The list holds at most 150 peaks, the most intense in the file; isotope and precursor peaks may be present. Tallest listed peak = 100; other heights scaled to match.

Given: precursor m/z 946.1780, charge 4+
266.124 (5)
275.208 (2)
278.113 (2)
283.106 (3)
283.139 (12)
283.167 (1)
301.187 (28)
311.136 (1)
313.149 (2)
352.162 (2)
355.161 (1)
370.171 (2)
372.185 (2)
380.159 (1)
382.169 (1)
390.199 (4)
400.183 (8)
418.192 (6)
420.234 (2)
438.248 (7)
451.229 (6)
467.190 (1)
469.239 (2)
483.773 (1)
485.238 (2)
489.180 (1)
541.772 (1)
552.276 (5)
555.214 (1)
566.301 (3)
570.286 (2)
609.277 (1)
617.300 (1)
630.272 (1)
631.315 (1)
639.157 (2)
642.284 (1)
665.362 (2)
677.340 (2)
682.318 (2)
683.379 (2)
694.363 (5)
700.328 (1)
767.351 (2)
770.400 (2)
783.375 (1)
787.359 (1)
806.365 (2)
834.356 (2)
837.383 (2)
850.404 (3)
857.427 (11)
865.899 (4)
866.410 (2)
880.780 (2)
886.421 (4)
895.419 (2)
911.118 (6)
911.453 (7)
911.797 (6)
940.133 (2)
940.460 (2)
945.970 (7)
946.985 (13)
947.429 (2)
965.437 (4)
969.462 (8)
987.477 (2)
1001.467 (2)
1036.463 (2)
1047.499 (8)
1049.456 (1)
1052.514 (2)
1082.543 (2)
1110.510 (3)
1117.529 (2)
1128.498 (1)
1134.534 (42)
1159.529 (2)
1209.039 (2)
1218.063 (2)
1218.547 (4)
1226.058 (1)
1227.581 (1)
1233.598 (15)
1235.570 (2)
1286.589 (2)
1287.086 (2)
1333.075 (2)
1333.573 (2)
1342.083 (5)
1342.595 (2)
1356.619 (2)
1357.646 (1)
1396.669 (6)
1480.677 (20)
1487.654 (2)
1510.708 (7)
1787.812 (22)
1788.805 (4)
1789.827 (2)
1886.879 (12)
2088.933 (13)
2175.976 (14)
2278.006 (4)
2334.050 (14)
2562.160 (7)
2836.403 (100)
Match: SVSGSPGQSVTISC[+57.0215]TGTSSDVGGYNYVSW[+3.9949]YQQHPGK [0.90]
Modifications: carbamidomethylation on C14 and oxidation to kynurenine on W29 | Chemical formula: C161H241N45O59S | Calculated mass: 3780.6962 Da | Error: -3.5 ppm | Share of listed intensity explained: 52% | From protein: Immunoglobulin lambda variable 2-11 (IGLV2-11, P01706) | Precursor neutral mass: 3780.683 Da
Assignments: 1134.534: y9, 301.187: y3, 1787.812: y15, 1233.598: y10, 2175.976: y19, 2334.050: y21, 2088.933: y18, 1886.879: y16, 283.139: internal-PGQ, 857.427: y7, 400.183: b5-H2O, 969.462: b11-H2O, 1047.499: y8, 438.248: y4, 1510.708: y12, 1396.669: y11, 418.192: b5, 694.363: y6, 266.124: internal-QH, 886.421: b10, 390.199: a5, 1788.805: y15 13C, 865.899: y14++, 566.301: y5, 1333.075: y24-NH3++, 278.113: internal-YN, 1218.063: y22++, 372.185: internal-GQSV, 1036.463: y18-NH3++, 682.318: b8-H2O, 1333.573: y24-NH3++ 13C, 313.149: b4-H2O, 469.239: internal-PGQSV, 570.286: internal-PGQSVT, 837.383: y13++, 370.171: internal-SPGQ, 987.477: b11, 1082.543: b12-H2O, 677.340: y6-NH3, 1209.039: y22-H2O++, 420.234: y4-H2O, 1001.467: y17++, 787.359: b9, 617.300: y10++, 700.328: b8

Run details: Organism(s): Homo sapiens. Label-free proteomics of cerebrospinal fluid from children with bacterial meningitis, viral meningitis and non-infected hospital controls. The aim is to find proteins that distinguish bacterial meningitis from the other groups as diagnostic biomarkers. Conditions of this sample: material: cerebrospinal fluid. Proteins were digested with trypsin. Instrument | Q Exactive. Where isotope peaks gave a fragment's charge, it was converted to its singly charged m/z.